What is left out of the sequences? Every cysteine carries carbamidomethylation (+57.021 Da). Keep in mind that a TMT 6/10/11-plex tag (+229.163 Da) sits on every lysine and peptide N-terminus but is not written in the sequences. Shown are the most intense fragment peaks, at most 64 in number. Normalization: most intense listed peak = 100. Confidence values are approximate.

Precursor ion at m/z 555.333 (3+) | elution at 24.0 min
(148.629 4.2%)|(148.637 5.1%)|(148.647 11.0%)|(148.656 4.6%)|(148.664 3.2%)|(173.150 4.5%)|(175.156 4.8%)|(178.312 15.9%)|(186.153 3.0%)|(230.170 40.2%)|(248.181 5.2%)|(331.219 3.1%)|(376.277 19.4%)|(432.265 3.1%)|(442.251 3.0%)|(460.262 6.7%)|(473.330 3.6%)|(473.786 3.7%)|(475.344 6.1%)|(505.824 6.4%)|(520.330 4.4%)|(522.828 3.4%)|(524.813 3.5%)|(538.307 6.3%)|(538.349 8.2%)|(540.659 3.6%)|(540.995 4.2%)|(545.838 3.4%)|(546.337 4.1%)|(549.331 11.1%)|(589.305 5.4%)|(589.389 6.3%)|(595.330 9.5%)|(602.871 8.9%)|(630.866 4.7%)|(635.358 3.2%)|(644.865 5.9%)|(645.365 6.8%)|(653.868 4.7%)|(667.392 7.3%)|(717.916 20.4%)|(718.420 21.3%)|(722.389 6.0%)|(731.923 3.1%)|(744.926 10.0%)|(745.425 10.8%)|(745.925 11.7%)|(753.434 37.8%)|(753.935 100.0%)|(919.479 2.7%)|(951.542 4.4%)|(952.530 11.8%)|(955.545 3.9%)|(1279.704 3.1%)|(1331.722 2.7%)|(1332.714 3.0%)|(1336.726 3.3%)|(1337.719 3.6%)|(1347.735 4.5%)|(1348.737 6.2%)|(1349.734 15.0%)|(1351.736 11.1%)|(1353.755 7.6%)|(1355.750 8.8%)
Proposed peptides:
1) TEEKENVK [99%]
PTMs: only the fixed ones | Share of listed intensity explained: 28% | Backbone bonds with an ion: 7 of 7 | Order taken from the database: none
Explained peaks:
376.277  y1
475.344  y2
589.389  y3
538.349  y5^2
602.871  y6^2
667.392  y7^2
331.219  b1
460.262  b2
589.305  b3
473.786  b4^2
538.307  b5^2
595.330  b6^2
644.865  b7^2
442.251  b2-H2O
432.265  a2
549.331  precursor-H2O^3
230.170  whole tag
645.365  b7^2 M+1

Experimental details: Sample source (organism): Arabidopsis thaliana. The study asks how the phytochromobilin synthase gene HY2 takes part in the salt stress response of Arabidopsis. Seedlings of wild type (Col-4) and the hy2 mutant were treated with 200 mM NaCl or water (mock) for 5 h. Proteins were compared by TMT6-labelled quantitative proteomics with peptide pre-fractionation. Sample conditions: strain: Col-4; material: seedlings; genotype: wild type; medium: half-strength Murashige and Skoog, 1% sucrose, agar; fraction: 5. Proteins were subjected to digestion with trypsin. These are HCD spectra acquired on Orbitrap Fusion Lumos.